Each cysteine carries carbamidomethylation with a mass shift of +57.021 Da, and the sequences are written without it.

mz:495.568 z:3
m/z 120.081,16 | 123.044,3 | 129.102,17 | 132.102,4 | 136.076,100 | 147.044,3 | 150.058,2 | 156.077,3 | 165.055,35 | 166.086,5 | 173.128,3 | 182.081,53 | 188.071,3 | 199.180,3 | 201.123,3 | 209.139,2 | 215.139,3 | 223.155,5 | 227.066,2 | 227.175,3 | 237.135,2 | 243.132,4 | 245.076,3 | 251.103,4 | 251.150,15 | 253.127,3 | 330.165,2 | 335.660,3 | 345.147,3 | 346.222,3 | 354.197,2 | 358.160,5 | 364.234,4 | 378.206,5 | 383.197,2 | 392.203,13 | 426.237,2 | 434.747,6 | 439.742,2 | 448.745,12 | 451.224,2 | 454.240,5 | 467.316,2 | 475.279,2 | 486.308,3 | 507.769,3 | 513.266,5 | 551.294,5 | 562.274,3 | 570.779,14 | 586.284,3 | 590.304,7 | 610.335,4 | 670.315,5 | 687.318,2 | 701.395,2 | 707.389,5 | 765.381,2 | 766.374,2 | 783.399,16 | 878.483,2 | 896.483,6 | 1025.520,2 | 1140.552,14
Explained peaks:
- 182.08: y1
- 345.15: y2
- 454.24: b4
- 670.32: b6
- 335.66: b6²⁺
- 783.40: b7
- 392.20: b7²⁺
- 896.48: b8
- 448.75: b8²⁺
- 1025.52: b9
- 513.27: b9²⁺
- 1140.55: b10
- 570.78: b10²⁺
- 765.38: b7-H2O
- 766.37: b7-NH3
- 383.20: b7-H2O²⁺
- 439.74: b8-H2O²⁺
- 199.18: int LL-CO
- 215.14: int EL-CO
- 227.07: int ED-H2O
- 227.18: int LL
- 243.13: int EL
- 245.08: int ED
- 330.17: int SEL
- 358.16: int LED
- 136.08: immonium Y
Candidates, best first:
* KSTHSELLEDYY (99%)
Chemical formula: C66H97N15O24
Calculated mass: 1483.6831 Da
Backbone bonds with an ion: 7 of 11
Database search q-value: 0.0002
Source protein: ATP-binding cassette sub-family D member 3 (ABCD3, P28288)
Taxon: Homo sapiens
Neutral mass: 1483.682 Da
Order not fixed by the main ion series: K1-H4, S5-E6

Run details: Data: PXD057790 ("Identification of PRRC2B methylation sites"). This sample is of Homo sapiens origin. Conditions of this sample: strain: HEK 293T; extract: chymotrypsin digest. Proteolytic enzyme: chymotrypsin. Setup: Q Exactive, HCD.